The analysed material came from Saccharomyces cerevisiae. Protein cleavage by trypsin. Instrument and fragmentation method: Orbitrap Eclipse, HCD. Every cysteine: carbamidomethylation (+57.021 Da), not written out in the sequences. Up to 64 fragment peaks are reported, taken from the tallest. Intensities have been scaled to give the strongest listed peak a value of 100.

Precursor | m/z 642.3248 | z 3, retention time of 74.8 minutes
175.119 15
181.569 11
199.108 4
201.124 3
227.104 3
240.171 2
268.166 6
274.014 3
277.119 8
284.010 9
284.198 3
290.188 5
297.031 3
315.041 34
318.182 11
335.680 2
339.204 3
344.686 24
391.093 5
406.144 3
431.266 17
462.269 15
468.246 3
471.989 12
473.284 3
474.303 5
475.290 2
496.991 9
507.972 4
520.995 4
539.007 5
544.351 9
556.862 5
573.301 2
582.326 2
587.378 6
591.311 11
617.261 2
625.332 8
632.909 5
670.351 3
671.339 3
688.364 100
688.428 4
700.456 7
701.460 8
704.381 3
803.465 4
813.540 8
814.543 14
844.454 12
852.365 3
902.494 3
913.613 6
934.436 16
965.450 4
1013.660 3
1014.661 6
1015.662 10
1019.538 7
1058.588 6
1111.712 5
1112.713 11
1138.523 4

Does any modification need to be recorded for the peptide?
Yes, report acetylation on K2.

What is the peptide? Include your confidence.
FK[+42.0106]LICDDFGVPETSVR
Assignment confidence: 0.90
Lower-ranked matches: [+42.0106]-FKLICDDFGVPETSVR 0.10

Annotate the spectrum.
175.119 = y1 | 462.269 = y4 | 591.311 = y5 | 688.364 = y6 | 344.686 = y6²⁺ | 844.454 = y8 | 318.182 = b2 | 431.266 = b3 | 544.351 = b4 | 704.381 = b5 | 934.436 = b7 | 1138.523 = b9 | 573.301 = y5-H2O | 670.351 = y6-H2O | 671.339 = y6-NH3 | 335.680 = y6-H2O²⁺ | 290.188 = a2 | 199.108 = internal PE-CO | 227.104 = internal PE | 284.198 = internal K[+42.0106]L | 391.093 = internal CDD

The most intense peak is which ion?
At m/z 688.364 the ion is y6, which denotes the last 6 residues (PETSVR), charge 1+.

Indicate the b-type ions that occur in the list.
b2, b3, b4, b5, b7 and b9.